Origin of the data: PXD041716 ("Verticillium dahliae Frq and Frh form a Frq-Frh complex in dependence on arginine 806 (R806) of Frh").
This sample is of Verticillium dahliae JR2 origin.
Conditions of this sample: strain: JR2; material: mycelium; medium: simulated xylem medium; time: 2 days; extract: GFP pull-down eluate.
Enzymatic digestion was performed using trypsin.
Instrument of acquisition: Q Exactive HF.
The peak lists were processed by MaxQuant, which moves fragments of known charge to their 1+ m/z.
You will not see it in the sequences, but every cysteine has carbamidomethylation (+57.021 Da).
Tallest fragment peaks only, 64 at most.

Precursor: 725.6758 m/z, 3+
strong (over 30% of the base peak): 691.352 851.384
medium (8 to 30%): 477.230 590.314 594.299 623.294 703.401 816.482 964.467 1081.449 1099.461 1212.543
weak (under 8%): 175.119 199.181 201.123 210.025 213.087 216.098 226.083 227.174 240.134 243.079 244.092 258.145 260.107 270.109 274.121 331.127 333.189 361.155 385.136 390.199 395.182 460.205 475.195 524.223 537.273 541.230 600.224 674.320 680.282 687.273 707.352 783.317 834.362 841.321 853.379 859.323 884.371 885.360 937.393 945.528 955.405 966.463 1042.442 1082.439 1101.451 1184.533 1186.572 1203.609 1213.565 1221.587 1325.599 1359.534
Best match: MQTGGPDGDLGSNEILLSNEK - 0.99
Monoisotopic mass: 2174.0161 Da
Mass error: -4.8 ppm
Share of listed intensity explained: 26%
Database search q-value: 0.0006
Measured neutral mass: 2174.006 Da
Order not fixed by the main ion series: M1-Q2, P6-D7, G8-D9, G11-N13, N19-K21
Peak assignments: 390.20 y3, 477.23 y4, 590.31 y5, 703.40 y6, 816.48 y7, 945.53 y8, 1203.61 y11, 260.11 b2, 361.16 b3, 475.20 b5, 687.27 b7, 859.32 b9, 1359.53 b14, 258.15 y2-H2O, 460.21 y4-NH3, 707.35 y13-H2O^2, 243.08 b2-NH3, 841.32 b9-H2O, 216.10 internal TGG, 270.11 internal GPD, 331.13 internal SNE, 385.14 internal PDGD